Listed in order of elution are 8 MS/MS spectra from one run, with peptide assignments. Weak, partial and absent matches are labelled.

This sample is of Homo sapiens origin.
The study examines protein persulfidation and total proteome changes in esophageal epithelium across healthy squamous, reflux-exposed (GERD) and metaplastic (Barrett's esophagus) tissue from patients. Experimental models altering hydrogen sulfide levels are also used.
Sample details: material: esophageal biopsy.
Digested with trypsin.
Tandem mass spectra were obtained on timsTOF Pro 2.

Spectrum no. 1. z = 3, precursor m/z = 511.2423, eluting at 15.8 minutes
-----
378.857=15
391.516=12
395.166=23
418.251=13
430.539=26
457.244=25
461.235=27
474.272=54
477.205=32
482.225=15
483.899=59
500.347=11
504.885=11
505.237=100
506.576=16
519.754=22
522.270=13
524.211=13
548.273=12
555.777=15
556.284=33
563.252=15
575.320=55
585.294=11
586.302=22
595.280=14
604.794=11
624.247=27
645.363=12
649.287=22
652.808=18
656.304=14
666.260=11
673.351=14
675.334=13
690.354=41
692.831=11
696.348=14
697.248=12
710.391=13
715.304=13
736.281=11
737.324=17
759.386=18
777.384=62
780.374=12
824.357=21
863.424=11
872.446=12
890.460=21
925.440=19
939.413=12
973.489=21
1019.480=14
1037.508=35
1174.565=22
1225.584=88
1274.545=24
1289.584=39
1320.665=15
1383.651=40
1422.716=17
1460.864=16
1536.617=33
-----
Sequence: ELN[Deamidated]HM[Oxidation]LSDTGNRK (strong, 95%)
Bond coverage: 8 of 12
Peaks accounted for:
474.27	y4+
575.32	y5+
690.35	y6+
777.38	y7+
890.46	y8+
1037.51	y9+
1174.57	y10+
1289.58	y11+
457.24	y4-NH3+
759.39	y7-H2O+
872.45	y8-H2O+
1019.48	y9-H2O+
1225.58	y11-CH4SO+
692.83	y12-H2O++
477.21	b4-H2O+
624.25	b5-H2O+
737.32	b6-H2O+
824.36	b7-H2O+
505.24	p-H2O+++

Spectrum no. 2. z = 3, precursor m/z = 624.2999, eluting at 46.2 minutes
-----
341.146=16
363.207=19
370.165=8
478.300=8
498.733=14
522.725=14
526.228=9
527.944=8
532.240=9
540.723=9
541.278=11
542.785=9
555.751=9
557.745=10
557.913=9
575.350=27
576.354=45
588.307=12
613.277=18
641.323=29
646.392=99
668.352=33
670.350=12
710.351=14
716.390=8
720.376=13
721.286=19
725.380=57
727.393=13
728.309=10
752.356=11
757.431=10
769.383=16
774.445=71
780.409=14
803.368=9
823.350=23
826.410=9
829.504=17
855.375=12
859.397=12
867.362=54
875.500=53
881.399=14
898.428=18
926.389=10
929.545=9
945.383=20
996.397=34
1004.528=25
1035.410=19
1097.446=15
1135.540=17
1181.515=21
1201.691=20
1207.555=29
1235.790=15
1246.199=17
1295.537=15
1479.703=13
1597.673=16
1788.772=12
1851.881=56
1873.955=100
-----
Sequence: KSTGS[Phospho]PTQETQAPFIAK (moderate, 65%); else KS[Phospho]TGSPTQETQAPFIAK (very weak, 10%); else KST[Phospho]GSPTQETQAPFIAK (very weak, 5%)
Peaks accounted for (top candidate):
478.30	y4+
575.35	y5+
646.39	y6+
774.45	y7+
875.50	y8+
1004.53	y9+
867.36	b8+
996.40	b9+
1097.45	b10+
757.43	y7-NH3+
1479.70	y13-H2O+
641.32	b7-H3PO4+
721.29	b7-H2O+
769.38	b8-H3PO4+
898.43	b9-H3PO4+
540.72	b10-NH3++

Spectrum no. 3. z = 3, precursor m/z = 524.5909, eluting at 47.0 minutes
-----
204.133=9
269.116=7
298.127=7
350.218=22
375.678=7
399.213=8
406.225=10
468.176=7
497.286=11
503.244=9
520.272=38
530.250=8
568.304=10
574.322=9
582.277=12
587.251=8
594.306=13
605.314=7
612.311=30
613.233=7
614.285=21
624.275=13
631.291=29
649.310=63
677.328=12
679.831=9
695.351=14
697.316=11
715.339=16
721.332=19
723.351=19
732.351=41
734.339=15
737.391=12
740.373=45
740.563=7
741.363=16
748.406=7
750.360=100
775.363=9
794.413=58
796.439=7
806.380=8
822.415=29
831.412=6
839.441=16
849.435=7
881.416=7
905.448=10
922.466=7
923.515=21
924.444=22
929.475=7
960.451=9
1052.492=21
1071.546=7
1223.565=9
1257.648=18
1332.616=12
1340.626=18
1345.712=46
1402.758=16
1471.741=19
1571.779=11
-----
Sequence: VLHFDQ[Ammonia-loss]VTENTTGK (moderate, 75%)
Peaks accounted for:
204.13	y2+
406.23	y4+
520.27	y5+
649.31	y6+
750.36	y7+
375.68	y7++
849.44	y8+
960.45	y9+
350.22	b3+
497.29	b4+
612.31	b5+
723.35	b6+
822.42	b7+
1052.49	b9+
503.24	y5-NH3+
732.35	y7-H2O+
831.41	y8-H2O+
594.31	b5-H2O+
905.45	b8-H2O+
695.35	a6+
794.41	a7+

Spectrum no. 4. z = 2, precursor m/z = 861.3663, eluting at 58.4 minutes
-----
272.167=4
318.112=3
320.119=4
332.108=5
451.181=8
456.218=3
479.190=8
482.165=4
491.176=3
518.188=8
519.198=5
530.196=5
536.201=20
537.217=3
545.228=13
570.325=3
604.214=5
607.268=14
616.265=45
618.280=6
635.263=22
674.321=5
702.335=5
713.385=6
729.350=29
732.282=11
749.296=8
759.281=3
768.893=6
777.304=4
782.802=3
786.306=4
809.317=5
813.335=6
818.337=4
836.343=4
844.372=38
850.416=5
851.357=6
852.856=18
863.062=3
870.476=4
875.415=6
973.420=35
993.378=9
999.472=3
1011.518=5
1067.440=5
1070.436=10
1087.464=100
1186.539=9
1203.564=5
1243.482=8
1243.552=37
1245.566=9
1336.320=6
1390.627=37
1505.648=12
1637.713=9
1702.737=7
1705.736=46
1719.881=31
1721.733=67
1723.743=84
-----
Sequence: SEDFGVNEDLADSD[Dehydrated]AR (very weak, 30%); else SEDFGVNEDLAD[Dehydrated]SDAR (very weak, 30%); else SEDFGVNEDLADS[Dehydrated]DAR (very weak, 25%)
Peaks accounted for (top candidate):
545.23	y5+
616.27	y6+
729.35	y7+
844.37	y8+
973.42	y9+
1087.46	y10+
1186.54	y11+
1243.55	y12+
1390.63	y13+
1505.65	y14+
332.11	b3+
536.20	b5+
635.26	b6+
749.30	b7+
993.38	b9+
1070.44	y10-NH3+
518.19	b5-H2O+
732.28	b7-NH3+
607.27	a6+
852.86	p-NH3++

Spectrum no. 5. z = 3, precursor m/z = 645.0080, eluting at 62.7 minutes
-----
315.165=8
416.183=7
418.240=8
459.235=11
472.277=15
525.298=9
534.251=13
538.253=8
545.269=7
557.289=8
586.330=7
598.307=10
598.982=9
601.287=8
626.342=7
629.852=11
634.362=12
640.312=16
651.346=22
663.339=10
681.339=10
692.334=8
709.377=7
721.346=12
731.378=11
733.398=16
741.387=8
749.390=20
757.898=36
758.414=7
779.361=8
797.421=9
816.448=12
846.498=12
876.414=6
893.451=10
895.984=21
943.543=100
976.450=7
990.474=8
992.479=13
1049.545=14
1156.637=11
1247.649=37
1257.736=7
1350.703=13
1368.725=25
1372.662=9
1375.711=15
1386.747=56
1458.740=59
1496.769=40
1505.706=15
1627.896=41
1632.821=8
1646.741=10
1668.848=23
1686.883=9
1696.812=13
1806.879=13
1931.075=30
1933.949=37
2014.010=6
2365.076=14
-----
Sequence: AAYLQETGK[Formyl]PLDETLKK (strong, 85%)
Bond coverage: 8 of 16
Peaks accounted for:
733.40	y6+
846.50	y7+
943.54	y8+
472.28	y8++
1156.64	y10+
1386.75	y12+
757.90	y13++
1627.90	y14+
895.98	y15++
990.47	b9+
1368.73	y12-H2O+
1496.77	y13-H2O+
749.39	y13-NH3++
315.17	int. TGK[Formyl]
534.25	int. YLQE

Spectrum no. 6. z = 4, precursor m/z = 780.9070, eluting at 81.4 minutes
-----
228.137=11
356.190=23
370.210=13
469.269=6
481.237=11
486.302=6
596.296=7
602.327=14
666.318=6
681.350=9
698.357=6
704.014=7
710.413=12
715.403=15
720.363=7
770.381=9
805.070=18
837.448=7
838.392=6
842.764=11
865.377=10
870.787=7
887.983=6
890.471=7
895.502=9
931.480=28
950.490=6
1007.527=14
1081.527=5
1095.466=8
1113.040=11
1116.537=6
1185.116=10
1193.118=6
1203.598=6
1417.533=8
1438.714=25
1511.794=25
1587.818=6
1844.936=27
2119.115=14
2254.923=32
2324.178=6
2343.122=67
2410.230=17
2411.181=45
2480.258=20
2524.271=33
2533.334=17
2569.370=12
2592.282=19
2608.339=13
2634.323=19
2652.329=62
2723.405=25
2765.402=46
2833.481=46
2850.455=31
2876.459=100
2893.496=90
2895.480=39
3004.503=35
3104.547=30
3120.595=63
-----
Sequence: VQQLQISVDQHGDNLKNTK[Carbamyl]SEIAELNR (very weak, 20%); else VQQLQISVDQHGDNLK[Carbamyl]NTKSEIAELNR (very weak, 15%)
Peaks accounted for (top candidate):
602.33	y5+
715.40	y6+
931.48	y8+
1844.94	y16+
704.01	y18+++
1113.04	y19++
2324.18	y20+
2411.18	y21+
2524.27	y22+
2652.33	y23+
2765.40	y24+
2893.50	y25+
228.14	b2+
356.19	b3+
469.27	b4+
710.41	b6+
1203.60	b21++
2634.32	y23-H2O+
2876.46	y25-NH3+
1438.71	y25-NH3++
3004.50	y26-NH3+
950.49	b17-H2O++
3120.60	p+

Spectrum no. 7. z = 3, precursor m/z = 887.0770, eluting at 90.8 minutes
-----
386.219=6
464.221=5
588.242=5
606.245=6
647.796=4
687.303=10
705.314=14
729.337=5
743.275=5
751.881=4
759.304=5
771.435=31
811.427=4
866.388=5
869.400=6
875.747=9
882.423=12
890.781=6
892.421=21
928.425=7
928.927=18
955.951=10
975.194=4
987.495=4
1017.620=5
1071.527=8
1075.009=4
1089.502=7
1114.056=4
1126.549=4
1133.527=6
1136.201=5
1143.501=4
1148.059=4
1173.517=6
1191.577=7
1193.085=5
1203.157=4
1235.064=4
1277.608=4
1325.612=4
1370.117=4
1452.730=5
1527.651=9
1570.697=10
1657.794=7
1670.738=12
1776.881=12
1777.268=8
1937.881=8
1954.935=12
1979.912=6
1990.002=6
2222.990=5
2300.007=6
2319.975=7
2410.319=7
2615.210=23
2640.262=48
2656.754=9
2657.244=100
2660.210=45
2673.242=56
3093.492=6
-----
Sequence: EFSNQVVGQVNVEM[Oxidation]DATPGIDLTR and an aluminium ion in place of three protons (+23.958 Da), position not fixed by the fragments (weak, 40%)
Peaks accounted for:
771.44	y7+
386.22	y7++
729.34	y13++
1670.74	y15+
928.43	y17++
1954.94	y18+
606.25	b5+
705.31	b6+
1937.88	y18-NH3+
588.24	b5-H2O+
687.30	b6-H2O+
1071.53	b10-NH3+

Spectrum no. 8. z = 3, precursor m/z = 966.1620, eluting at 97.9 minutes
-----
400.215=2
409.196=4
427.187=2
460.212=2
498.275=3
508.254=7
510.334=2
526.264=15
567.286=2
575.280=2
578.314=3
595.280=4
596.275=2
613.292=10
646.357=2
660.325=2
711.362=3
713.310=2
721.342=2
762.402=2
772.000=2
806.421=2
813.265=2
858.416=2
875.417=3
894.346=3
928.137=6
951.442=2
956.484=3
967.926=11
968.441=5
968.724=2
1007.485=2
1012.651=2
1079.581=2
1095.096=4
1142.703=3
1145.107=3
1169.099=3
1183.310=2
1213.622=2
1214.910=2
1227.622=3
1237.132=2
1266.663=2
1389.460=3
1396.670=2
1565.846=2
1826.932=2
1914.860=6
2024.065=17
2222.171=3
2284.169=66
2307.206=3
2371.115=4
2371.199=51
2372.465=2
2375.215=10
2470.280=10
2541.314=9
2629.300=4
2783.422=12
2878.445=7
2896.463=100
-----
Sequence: GGPGSAVSPYPT[Dehydrated]FNPSSDVAALHKAIM[Oxidation]VK (very weak, 20%); else GGPGSAVSPYPTFNPSSD[Dehydrated]VAALHKAIM[Oxidation]VK (very weak, 5%); else GGPGSAVSPYPTFNPSS[Dehydrated]DVAALHKAIM[Oxidation]VK (very weak, 5%); else GGPGSAVSPYPTFNPS[Dehydrated]SDVAALHKAIM[Oxidation]VK (very weak, 5%)
Peaks accounted for (top candidate):
2024.07	y19+
2284.17	y21+
2371.20	y22+
2470.28	y23+
2541.31	y24+
427.19	b6+
526.26	b7+
613.29	b8+
1565.85	y15-NH3+
1826.93	y17-NH3+
2307.21	y22-CH4SO+
508.25	b7-H2O+
595.28	b8-H2O+
2896.46	p+